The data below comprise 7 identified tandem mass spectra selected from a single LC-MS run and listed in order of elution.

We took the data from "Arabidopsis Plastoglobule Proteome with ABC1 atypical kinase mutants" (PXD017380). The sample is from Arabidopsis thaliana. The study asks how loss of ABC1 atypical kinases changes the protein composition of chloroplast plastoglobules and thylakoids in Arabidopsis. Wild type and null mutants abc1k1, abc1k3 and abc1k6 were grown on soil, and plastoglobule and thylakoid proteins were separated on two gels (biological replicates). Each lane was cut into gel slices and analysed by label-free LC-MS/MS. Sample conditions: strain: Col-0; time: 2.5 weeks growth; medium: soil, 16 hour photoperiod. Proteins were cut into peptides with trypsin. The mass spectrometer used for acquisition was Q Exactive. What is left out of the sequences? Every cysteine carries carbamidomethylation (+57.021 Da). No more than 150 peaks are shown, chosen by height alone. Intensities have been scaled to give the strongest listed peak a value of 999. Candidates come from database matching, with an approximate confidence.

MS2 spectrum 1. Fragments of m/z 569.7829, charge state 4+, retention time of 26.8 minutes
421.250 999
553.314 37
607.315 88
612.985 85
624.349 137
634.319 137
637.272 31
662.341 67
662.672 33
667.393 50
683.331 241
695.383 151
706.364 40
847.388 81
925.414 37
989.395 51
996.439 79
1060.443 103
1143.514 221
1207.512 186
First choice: EVFAM[Oxidation]RDPTQEDPREVAAAK
Est. probability: 90%
Alternatives: none in contention
Mods: oxidation on M5; Theoretical neutral mass: 2275.0903 Da; Mass error: +5.4 ppm
Explained peaks: 421.250 y8++, 553.314 internal PREVA, 607.315 y11++, 624.349 internal PREVAA, 634.319 y17+++, 683.331 y18+++, 706.364 y13++, 847.388 b7-H2O

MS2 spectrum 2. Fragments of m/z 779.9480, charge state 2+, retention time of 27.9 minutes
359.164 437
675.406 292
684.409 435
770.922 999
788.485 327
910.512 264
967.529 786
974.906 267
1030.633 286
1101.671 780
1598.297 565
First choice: GTEAVANKLAELSKK
Est. probability: 90%
Alternatives: none in contention
Mods: none; Theoretical neutral mass: 1557.8726 Da; Mass error: +5.7 ppm
Explained peaks: 675.406 y6, 788.485 y7, 1030.633 y9, 1101.671 y10

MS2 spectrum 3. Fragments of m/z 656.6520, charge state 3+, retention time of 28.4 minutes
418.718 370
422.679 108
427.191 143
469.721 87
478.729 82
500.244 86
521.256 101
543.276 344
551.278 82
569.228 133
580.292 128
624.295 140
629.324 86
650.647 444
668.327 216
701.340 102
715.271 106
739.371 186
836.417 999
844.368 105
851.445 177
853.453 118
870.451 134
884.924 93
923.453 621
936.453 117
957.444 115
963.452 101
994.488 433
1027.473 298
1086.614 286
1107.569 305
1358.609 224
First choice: QAGEEAM[Oxidation]KLASPAFSEASK
Est. probability: 90%
Alternatives: none in contention
Mods: oxidation on M7; Theoretical neutral mass: 1966.9306 Da; Mass error: +1.8 ppm
Explained peaks: 418.718 y8++, 422.679 b8-NH3++, 478.729 b9-H2O++, 521.256 y5, 569.228 b6-NH3, 650.647 parent-H2O+++, 668.327 y6, 715.271 b7-H2O, 739.371 y7, 836.417 y8, 844.368 b8-NH3, 884.924 y17++, 923.453 y9, 957.444 b9-NH3, 994.488 y10, 1027.473 b10-H2O, 1107.569 y11

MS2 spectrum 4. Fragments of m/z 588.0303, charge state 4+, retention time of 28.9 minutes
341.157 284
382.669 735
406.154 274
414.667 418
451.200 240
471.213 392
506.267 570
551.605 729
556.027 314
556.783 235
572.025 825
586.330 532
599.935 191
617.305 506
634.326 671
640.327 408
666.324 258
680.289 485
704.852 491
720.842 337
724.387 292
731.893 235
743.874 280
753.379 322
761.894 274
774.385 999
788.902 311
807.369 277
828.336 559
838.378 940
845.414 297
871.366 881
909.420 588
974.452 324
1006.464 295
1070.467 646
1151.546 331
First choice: KDHGNEM[Oxidation]IEKLEAGM[Oxidation]QDMLK
Est. probability: 90%
Alternatives: none in contention
Mods: oxidation on M7 and oxidation on M15; Theoretical neutral mass: 2348.0811 Da; Mass error: +4.7 ppm
Explained peaks: 341.157 b6++, 382.669 y6-NH3++, 406.154 b7-NH3++, 414.667 b7++, 471.213 b8++, 506.267 y4, 617.305 y5-NH3, 634.326 y5, 640.327 y11++, 704.852 y12++, 720.842 b12++, 774.385 y7-CH4SO, 828.336 b7, 838.378 y7, 909.420 y8, 1006.464 b9-CH4SO, 1070.467 b9, 1151.546 y10

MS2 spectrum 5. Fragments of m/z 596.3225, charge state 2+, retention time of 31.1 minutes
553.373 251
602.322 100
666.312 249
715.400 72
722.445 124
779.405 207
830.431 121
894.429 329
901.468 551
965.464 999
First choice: LLADLAM[Oxidation]ETAK
Est. probability: 90%
Alternatives: none in contention
Mods: oxidation on M7; Theoretical neutral mass: 1190.6217 Da; Mass error: +7.4 ppm
Explained peaks: 666.312 y6, 715.400 y7-CH4SO, 779.405 y7, 830.431 y8-CH4SO, 894.429 y8, 901.468 y9-CH4SO, 965.464 y9

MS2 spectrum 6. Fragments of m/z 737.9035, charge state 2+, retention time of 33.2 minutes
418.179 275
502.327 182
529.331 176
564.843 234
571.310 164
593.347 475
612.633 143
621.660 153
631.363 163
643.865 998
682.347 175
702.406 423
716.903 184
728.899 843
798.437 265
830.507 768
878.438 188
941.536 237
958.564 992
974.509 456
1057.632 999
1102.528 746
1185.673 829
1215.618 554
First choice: GMTGAVQKAEEILK
Est. probability: 99%
Alternatives: none in contention
Mods: none; Theoretical neutral mass: 1473.7861 Da; Mass error: +4.3 ppm
Explained peaks: 418.179 b5, 502.327 y4, 564.843 y10++, 593.347 y11++, 631.363 y5, 643.865 y12++, 702.406 y6, 728.899 parent-H2O++, 830.507 y7, 941.536 y8-NH3, 958.564 y8, 1057.632 y9, 1102.528 b11, 1185.673 y11, 1215.618 b12

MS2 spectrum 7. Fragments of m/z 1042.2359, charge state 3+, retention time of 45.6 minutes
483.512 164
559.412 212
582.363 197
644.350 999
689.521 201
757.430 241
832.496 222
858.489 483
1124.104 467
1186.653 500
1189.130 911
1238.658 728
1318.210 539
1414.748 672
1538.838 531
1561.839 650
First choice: LITYGTVMGGLLSEKFLDTNLTIPFAGPR
Est. probability: 90%
Alternatives: none in contention
Mods: none; Theoretical neutral mass: 3123.6678 Da; Mass error: +5.8 ppm
Explained peaks: 644.350 y6, 757.430 y7, 858.489 y8, 1186.653 y11, 1189.130 y22++, 1238.658 y23++, 1414.748 y13, 1561.839 y14